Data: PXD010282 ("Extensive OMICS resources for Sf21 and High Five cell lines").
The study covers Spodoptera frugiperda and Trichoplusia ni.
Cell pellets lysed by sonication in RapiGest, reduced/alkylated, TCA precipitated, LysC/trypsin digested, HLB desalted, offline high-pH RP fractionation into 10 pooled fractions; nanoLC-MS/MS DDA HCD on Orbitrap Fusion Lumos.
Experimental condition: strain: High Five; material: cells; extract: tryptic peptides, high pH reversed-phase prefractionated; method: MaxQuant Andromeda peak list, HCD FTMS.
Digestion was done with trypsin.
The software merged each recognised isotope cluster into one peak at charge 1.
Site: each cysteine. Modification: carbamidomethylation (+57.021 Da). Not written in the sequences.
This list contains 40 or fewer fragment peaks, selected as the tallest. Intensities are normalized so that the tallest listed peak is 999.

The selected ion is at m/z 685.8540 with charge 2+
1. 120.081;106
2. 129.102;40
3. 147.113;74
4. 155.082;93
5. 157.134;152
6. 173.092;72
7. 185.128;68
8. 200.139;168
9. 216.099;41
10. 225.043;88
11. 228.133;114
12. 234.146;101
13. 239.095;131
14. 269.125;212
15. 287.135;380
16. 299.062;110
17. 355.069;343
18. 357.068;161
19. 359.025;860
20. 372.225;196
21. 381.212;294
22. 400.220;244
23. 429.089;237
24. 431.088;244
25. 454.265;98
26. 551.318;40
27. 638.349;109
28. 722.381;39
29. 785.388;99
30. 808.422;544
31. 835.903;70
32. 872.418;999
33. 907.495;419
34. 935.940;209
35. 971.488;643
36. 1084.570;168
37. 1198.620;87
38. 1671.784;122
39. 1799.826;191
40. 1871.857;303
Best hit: ATNLVSM(+15.99)SGIFSK
Confidence: almost certain, 99%
Runners-up: none
Molecular formula: C59H99N15O20S
Calculated mass: 1369.6912 Da
Protein: Immunoglobulin-binding protein 1 (LOC113496598, A0A7E5VU46)
Fragment assignments:
imm. F: 120.08
y1-18: 129.10
y1: 147.11
b2-18: 155.08
b2: 173.09
internal NL-28: 200.14
internal TN: 216.10
internal NL: 228.13
y2: 234.15
b3-18: 269.13
b3: 287.14
a4: 372.23
y3: 381.21
b4: 400.22
y5: 551.32
y6: 638.35
y7: 785.39
y8-64: 808.42
y8: 872.42
y9-64: 907.50
y9: 971.49
y10: 1084.57
y11: 1198.62